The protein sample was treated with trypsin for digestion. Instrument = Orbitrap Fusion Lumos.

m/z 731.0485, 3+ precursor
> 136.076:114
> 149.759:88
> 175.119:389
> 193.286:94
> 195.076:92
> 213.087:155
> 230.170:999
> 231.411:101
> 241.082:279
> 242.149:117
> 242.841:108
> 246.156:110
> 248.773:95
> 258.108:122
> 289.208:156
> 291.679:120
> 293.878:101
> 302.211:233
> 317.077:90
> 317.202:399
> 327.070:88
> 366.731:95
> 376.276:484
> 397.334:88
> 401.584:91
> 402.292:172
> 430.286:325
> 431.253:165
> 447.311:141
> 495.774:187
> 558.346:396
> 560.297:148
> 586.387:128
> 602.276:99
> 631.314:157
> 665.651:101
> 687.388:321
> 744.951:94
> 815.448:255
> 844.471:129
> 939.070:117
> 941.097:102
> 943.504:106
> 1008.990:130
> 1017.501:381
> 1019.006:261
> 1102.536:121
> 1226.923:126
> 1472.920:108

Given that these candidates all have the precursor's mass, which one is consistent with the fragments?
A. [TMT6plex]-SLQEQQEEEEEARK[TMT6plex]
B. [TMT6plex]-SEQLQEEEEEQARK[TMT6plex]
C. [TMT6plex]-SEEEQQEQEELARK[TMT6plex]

The peptide is [TMT6plex]-SLQEQQEEEEEARK[TMT6plex] (A).

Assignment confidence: 99%
Fragment annotation:
230.170 → whole tag
242.149 → int LQ
258.108 → int QE
289.208 → a(1)
302.211 → y(3)²⁺
317.202 → b(1)
366.731 → y(4)²⁺
376.276 → y(1)
402.292 → a(2)
430.286 → b(2)
431.253 → y(5)²⁺
495.774 → y(6)²⁺
558.346 → b(3)
560.297 → y(7)²⁺
586.387 → y(3)-NH3
687.388 → b(4)
815.448 → b(5)
844.471 → y(5)-NH3
943.504 → b(6)